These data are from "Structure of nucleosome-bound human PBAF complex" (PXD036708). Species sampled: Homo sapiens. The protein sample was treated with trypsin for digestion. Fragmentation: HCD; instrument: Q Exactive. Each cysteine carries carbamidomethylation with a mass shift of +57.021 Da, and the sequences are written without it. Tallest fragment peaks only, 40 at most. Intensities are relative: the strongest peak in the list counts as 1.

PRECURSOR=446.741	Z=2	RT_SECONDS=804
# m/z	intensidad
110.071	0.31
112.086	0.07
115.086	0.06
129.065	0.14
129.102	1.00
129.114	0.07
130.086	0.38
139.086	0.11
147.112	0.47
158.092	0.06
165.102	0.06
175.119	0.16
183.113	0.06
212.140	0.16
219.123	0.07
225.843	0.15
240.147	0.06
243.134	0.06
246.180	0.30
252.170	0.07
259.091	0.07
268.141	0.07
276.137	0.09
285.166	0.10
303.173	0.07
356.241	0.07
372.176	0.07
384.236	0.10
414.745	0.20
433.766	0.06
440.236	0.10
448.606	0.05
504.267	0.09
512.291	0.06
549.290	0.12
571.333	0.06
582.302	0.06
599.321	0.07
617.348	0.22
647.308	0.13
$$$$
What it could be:
1) M[Oxidation]KIEEVK (fair)
Assigned peaks: y1-H2O = 129.102, y1 = 147.112, y1-NH3 = 130.086, y2 = 246.180, y5 = 617.348, parent-CH4SO 2+ = 414.745, b2-CH4SO = 212.140, b5 = 647.308, y4 = 504.267, b2 = 276.137, internal IEE = 372.176